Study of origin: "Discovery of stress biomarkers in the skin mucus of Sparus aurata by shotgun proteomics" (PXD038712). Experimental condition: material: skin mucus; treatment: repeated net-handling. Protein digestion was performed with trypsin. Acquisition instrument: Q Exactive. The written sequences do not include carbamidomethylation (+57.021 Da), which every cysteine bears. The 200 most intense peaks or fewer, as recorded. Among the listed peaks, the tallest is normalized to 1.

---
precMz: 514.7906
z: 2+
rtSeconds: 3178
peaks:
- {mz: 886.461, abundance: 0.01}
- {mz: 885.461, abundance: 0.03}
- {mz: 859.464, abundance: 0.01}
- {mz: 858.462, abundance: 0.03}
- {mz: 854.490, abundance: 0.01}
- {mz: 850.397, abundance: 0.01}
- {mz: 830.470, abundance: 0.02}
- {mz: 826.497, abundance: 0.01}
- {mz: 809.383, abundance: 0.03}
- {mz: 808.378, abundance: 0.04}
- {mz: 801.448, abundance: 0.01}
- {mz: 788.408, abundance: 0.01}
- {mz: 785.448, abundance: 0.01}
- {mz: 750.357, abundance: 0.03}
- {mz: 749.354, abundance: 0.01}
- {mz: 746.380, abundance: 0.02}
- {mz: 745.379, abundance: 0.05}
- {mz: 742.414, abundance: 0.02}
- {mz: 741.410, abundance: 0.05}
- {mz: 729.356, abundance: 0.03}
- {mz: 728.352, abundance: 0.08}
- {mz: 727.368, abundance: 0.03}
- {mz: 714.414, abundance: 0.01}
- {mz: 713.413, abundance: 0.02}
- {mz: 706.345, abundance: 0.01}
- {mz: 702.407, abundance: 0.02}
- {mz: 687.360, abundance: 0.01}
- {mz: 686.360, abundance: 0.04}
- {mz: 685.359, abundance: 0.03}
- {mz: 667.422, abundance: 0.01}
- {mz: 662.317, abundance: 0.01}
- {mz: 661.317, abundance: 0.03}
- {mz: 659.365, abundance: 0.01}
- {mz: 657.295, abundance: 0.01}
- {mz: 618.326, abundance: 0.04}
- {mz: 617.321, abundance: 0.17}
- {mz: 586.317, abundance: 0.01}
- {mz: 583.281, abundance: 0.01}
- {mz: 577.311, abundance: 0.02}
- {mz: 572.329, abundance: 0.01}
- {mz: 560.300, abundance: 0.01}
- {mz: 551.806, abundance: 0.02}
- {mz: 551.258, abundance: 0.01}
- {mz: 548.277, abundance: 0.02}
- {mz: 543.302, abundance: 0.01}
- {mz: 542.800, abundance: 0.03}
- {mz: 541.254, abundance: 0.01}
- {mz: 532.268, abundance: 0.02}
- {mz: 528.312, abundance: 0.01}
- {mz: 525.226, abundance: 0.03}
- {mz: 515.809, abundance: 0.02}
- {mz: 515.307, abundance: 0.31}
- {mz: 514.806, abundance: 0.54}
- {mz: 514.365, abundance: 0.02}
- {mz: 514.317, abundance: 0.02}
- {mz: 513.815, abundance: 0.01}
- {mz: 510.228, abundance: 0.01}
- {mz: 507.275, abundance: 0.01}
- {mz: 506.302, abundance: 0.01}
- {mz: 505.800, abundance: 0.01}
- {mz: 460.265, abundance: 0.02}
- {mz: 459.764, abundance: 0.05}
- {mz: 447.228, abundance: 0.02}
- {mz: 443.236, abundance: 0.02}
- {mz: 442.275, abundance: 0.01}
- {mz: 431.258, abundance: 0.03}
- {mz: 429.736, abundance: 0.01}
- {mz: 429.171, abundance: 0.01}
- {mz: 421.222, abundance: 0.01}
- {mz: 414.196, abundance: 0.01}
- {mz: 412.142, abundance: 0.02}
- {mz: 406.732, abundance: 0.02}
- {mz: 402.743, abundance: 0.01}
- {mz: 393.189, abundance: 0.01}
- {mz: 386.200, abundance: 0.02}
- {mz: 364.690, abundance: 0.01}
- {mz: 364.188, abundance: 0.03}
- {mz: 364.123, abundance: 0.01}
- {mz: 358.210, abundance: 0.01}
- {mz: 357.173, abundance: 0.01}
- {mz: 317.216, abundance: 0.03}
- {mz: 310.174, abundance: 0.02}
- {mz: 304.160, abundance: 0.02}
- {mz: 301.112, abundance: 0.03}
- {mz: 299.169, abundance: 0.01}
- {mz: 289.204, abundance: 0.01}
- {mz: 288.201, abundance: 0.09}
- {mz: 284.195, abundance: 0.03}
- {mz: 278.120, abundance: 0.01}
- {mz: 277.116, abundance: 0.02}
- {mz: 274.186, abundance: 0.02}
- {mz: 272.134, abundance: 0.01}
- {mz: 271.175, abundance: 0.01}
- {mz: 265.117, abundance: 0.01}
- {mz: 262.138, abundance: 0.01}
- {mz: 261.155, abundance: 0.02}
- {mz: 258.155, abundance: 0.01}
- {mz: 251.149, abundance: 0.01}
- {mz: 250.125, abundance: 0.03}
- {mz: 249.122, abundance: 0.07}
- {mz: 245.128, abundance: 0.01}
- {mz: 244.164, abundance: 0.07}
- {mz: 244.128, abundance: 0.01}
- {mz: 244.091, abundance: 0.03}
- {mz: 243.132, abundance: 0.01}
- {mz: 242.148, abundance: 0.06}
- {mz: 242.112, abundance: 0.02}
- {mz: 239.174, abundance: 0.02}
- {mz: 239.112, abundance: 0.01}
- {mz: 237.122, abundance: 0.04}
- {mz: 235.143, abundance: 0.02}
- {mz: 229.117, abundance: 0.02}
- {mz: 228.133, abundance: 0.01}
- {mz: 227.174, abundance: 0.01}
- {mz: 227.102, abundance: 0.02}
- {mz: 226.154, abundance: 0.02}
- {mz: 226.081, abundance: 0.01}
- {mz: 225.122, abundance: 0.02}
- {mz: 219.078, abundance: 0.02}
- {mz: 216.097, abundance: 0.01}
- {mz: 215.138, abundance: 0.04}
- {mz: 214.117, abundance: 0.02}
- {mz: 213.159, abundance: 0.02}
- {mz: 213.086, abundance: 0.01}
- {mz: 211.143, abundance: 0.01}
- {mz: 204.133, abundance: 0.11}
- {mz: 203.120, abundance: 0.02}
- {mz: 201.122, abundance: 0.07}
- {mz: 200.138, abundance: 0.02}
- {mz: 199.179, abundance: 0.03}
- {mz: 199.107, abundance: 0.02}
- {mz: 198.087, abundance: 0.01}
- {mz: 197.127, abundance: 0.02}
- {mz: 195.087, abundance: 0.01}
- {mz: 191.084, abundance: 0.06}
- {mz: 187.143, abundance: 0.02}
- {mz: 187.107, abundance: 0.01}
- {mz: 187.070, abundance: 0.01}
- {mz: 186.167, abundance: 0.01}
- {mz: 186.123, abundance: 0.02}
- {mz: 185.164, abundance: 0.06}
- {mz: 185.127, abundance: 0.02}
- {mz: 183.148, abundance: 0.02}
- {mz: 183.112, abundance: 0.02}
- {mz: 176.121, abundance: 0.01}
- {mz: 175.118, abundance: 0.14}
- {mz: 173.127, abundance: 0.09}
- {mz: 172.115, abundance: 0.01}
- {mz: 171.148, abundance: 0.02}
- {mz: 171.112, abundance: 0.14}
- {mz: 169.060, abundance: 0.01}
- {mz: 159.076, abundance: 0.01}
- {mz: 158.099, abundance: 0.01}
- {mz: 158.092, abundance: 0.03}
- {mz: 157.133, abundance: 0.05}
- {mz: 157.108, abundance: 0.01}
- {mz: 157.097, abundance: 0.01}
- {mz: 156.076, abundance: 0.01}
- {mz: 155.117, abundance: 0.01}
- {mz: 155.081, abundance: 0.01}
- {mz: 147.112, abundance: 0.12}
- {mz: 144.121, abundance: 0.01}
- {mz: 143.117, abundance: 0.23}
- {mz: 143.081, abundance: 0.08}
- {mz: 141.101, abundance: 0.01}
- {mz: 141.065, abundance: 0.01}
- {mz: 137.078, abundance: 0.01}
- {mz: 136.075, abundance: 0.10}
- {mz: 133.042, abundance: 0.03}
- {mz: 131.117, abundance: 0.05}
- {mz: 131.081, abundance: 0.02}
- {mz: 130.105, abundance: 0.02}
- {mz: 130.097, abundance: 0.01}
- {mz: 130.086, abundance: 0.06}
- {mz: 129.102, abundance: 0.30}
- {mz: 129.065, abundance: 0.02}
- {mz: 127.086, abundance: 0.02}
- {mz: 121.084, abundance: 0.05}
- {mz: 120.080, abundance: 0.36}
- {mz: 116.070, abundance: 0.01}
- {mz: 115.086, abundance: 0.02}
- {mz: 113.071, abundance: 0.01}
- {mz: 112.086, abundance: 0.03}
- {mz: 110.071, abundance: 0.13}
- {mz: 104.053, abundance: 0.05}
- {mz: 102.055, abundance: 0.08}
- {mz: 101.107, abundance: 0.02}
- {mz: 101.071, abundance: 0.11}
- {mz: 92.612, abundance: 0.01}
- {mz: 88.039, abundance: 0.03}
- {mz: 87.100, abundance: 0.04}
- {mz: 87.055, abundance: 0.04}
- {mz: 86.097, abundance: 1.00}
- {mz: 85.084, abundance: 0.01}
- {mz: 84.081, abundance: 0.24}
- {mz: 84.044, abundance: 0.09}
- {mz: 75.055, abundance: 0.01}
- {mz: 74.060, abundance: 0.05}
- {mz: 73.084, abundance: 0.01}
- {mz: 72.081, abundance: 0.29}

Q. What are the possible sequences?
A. GLLQGENIGK
Assignment confidence: 99%
Other possibilities: nothing close

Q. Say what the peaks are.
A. imm. E-H2O = 84.044, imm. K-NH3 = 84.081, imm. K-NH3 isotope = 85.084, imm. L/I = 86.097, imm. N = 87.055, imm. L/I isotope = 87.100, imm. Q = 101.071, imm. K = 101.107, imm. E = 102.055, y1-H2O = 129.102, y1-NH3 = 130.086, y1-H2O isotope = 130.105, a2 = 143.117, a2 isotope = 144.121, y1 = 147.112, b2 = 171.112, b2 isotope = 172.115, y2-H2O = 186.123, y2-NH3 = 187.107, y2 = 204.133, b3 = 284.195, LQG internal = 299.169, GEN internal = 301.112, y3 = 317.216, ENI internal = 357.173, y7-H2O++ = 364.188, y7-H2O++ isotope = 364.690, GENI internal = 414.196, y8-NH3++ = 421.222, QGEN internal = 429.171, y8++ = 429.736, y4 = 431.258, y5 = 560.300, y6 = 617.321, y6 isotope = 618.326, y7-H2O = 727.368, y7-NH3 = 728.352, y7-NH3 isotope = 729.356, y7 = 745.379, y7 isotope = 746.380, y8 = 858.462, y8 isotope = 859.464

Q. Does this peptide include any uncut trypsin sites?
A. No.

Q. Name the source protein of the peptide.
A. Prostaglandin reductase 1 (PTGR1, A0A671UGX6), residues 330 to 339.

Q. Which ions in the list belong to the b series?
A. b2 and b3.